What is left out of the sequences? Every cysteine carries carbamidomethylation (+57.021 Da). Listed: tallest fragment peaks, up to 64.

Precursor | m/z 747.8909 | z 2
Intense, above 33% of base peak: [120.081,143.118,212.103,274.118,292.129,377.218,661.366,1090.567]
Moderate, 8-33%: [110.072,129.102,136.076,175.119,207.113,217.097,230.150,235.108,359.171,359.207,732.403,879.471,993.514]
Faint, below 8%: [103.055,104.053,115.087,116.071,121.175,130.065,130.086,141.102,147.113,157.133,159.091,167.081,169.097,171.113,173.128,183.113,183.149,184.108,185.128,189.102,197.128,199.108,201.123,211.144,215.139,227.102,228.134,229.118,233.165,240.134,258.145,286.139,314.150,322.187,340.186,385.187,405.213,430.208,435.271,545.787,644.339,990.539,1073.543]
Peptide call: FSGIPNFAPELFR
Confidence: 99%
Mods: none; Theoretical neutral mass: 1493.7667 Da; Precursor error: +0.4 ppm; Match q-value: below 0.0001; Source protein: Peptide chain release factor 3 (prfC, B6ENF7); Measured neutral mass: 1493.767 Da; Stretches of unproven order: F1-S2, P9-E10
Annotated peaks: 120.081 [Imm-F], 141.102 [internal AP-CO], 143.118 [internal GI-CO], 169.097 [internal AP], 171.113 [internal GI], 175.119 [y1], 183.149 [internal IP-CO], 184.108 [internal PN-CO], 199.108 [internal PE-CO], 207.113 [a2], 211.144 [internal IP], 212.103 [internal PN], 217.097 [b2-H2O], 227.102 [internal PE], 235.108 [b2], 240.134 [internal SGI-H2O], 258.145 [internal SGI], 274.118 [b3-H2O], 292.129 [b3], 322.187 [y2], 340.186 [internal PEL], 359.171 [internal PNF], 377.218 [a4], 405.213 [b4], 430.208 [internal PNFA], 435.271 [y3], 545.787 [y9^2+], 644.339 [y5-NH3], 661.366 [y5], 732.403 [y6], 879.471 [y7], 993.514 [y8], 1073.543 [y9-NH3], 1090.567 [y9]

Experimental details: The sample was obtained from Aliivibrio salmonicida LFI1238. Experimental condition: strain: LFI1238; medium: minimal medium with 1% beta-chitin as sole carbon source; time: mid-exponential phase. Digestion protease: trypsin. The mass spectrometer used was Q Exactive, with HCD as the fragmentation method.